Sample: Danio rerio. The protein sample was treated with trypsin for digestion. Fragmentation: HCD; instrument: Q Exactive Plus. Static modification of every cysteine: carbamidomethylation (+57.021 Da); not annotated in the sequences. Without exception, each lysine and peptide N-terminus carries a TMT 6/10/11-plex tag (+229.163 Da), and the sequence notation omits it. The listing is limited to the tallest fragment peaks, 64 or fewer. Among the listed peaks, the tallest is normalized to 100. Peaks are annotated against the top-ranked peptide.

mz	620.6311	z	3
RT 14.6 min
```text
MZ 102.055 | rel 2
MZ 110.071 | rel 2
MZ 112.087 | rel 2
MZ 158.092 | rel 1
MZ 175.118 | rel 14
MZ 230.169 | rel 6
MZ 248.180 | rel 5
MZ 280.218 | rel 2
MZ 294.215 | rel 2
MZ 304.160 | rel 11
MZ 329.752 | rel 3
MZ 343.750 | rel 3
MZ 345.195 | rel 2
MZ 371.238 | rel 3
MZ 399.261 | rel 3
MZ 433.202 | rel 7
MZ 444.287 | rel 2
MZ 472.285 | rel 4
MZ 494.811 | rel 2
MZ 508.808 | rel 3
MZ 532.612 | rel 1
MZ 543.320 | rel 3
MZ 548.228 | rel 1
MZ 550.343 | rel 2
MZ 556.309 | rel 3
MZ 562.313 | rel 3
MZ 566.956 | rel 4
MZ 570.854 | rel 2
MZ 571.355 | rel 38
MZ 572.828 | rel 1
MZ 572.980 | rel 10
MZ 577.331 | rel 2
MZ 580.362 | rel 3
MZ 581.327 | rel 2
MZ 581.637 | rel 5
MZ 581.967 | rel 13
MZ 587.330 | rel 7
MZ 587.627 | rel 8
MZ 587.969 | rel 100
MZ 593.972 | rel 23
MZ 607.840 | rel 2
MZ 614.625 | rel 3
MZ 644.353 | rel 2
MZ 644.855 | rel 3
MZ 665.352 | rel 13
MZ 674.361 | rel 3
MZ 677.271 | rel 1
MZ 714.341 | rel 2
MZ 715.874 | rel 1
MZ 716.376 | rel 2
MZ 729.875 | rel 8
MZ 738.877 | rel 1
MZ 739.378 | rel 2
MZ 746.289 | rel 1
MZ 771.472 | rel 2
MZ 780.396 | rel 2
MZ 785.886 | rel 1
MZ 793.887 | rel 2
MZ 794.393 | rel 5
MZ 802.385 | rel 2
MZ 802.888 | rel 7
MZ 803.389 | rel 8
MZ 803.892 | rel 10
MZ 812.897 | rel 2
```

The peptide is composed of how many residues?
The peptide is 11 residues long.

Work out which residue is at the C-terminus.
R = arginine.

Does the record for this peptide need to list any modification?
Yes. Reportable: phosphorylation on S6.

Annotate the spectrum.
y1: 175.118
y2: 304.160
y3: 433.202
y4: 548.228
y5: 677.271
b1 2+: 294.215
b2 2+: 343.750
b4 2+: 444.287
b5 2+: 508.808
b8 2+: 714.341
y1-NH3: 158.092
y6-H3PO4: 746.289
b6-H3PO4 2+: 543.320
b7-H3PO4 2+: 607.840
b8-H3PO4 2+: 665.352
b9-H3PO4 2+: 729.875
b10-H3PO4 2+: 794.393
p-H3PO4 3+: 587.969
p-H2O 3+: 614.625
immonium E: 102.055
immonium R-NH3: 112.087
intact tag: 230.169

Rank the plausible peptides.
{"KVSNES(ph)EDEER": "99%"}

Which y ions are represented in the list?
y1, y2, y3, y4 and y5.